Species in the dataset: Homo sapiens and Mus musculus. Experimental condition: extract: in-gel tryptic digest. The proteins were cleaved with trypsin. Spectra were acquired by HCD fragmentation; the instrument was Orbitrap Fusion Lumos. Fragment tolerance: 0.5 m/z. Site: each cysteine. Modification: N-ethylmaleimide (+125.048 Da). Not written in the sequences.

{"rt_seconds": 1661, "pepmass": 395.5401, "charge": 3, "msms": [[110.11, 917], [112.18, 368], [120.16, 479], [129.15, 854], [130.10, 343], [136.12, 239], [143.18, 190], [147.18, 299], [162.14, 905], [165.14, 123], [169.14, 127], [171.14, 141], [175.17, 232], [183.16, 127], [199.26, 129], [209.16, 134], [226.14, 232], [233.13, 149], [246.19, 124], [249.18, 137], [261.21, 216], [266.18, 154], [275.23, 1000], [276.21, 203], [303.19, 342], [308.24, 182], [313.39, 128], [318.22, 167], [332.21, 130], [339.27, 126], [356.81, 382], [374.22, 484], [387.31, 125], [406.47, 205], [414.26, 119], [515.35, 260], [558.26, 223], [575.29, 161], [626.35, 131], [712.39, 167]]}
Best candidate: [Delta:H(2)C(2)]-LYAVHQEGNK [high, 90%]
PTMs: an acetaldehyde adduct on the N-terminus
Mass error: -0.1 ppm
Bond coverage: 7 of 9
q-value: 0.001
Protein: T-complex protein 1 subunit theta (CCT8, P50990)
Residues: 467-476
Protein's organism: Homo sapiens
Neutral mass: 1183.598 Da
Stretches of unproven order: L1-Y2, Q6-E7
Annotated peaks:
275.23: a2
110.11: Imm-H
129.15: y1-H2O
374.22: b3
356.81: y6 2+
112.18: a1
303.19: b2
147.18: y1
136.12: Imm-Y
558.26: y5-NH3
261.21: y2
406.47: y7 2+
712.39: y6
318.22: y3
575.29: y5